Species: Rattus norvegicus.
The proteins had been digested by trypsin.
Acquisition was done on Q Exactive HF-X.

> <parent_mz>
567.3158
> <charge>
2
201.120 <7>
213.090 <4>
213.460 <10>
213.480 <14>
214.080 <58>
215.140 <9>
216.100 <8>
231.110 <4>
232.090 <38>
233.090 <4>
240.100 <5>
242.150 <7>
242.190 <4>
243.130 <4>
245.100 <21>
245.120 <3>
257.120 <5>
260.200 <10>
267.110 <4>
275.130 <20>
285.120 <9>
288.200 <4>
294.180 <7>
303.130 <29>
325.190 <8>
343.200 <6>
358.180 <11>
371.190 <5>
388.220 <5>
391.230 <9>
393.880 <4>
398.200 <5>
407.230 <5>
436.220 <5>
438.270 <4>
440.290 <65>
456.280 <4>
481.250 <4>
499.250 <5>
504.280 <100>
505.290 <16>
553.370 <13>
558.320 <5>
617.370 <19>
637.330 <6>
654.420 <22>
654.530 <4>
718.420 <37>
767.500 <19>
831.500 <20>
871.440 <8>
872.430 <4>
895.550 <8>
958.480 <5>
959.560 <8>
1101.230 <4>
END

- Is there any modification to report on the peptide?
  Yes. The peptide carries the following: oxidation on M9.

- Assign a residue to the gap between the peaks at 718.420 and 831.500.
  The distance between the peaks is 113.080, which fits the residue mass of leucine or isoleucine (L/I), 113.084.

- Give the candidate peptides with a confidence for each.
  SSGALTLPM(ox)LK
P(correct): 0.90
Next best: SSGALTLP(ox)MLK (0.05)

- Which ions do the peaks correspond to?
  214.080 b3-H2O, 215.140 LT internal, 216.100 SGA internal, 232.090 b3, 242.150 GAL internal, 260.200 y2, 285.120 b4-H2O, 303.130 b4, 343.200 GALT internal, 358.180 LPM(ox) internal, 398.200 b5-H2O, 407.230 y3, 440.290 y4-CH4SO, 499.250 b6-H2O, 504.280 y4, 553.370 y5-CH4SO, 558.320 prec-H2O^2+, 617.370 y5, 654.420 y6-CH4SO, 718.420 y6, 767.500 y7-CH4SO, 831.500 y7, 959.560 y9

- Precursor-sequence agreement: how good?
  Calculated m/z: 567.3154; error: +0.7 ppm.